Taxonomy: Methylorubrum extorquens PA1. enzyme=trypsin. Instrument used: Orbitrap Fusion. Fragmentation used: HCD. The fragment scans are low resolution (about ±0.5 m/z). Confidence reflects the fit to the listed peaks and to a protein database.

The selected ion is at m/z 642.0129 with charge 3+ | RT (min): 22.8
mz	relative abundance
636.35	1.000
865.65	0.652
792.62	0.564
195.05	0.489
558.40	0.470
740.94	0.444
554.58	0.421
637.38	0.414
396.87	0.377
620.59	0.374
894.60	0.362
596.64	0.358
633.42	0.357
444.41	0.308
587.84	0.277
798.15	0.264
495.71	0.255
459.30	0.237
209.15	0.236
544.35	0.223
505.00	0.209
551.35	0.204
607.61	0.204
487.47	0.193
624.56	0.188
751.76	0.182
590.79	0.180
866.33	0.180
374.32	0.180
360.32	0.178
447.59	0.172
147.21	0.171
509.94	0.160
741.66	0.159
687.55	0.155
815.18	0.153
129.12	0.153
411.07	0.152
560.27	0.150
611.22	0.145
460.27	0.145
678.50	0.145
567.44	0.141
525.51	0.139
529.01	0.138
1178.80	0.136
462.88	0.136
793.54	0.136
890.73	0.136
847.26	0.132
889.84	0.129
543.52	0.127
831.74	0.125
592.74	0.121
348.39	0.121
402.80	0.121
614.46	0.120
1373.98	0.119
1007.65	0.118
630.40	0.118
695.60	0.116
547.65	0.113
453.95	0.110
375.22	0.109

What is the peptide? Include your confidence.
HGPMKPVGLTNPHNPTVK
Reliability: 0.99

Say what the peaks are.
147.21 y1 | 444.41 y4 | 558.40 y5 | 695.60 y6 | 348.39 y6²⁺ | 792.62 y7 | 396.87 y7²⁺ | 453.95 y8²⁺ | 1007.65 y9 | 1373.98 y13 | 687.55 y13²⁺ | 751.76 y14²⁺ | 865.65 y16²⁺ | 596.64 y17³⁺ | 195.05 b2 | 551.35 b5 | 402.80 b8²⁺ | 459.30 b9²⁺ | 509.94 b10²⁺ | 740.94 b14²⁺ | 889.84 b17²⁺ | 129.12 y1-H2O | 374.32 b7²⁺ or y10³⁺ | 678.50 y6-NH3 or y13-H2O²⁺ | 636.35 parent-H2O³⁺ | 793.54 y7 iso1

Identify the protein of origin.
Methylenetetrahydrofolate--tRNA-(uracil-5-)-methyltransferase TrmFO (trmFO, A9VXT4), residues 251 to 268.

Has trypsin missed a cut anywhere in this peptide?
It has none.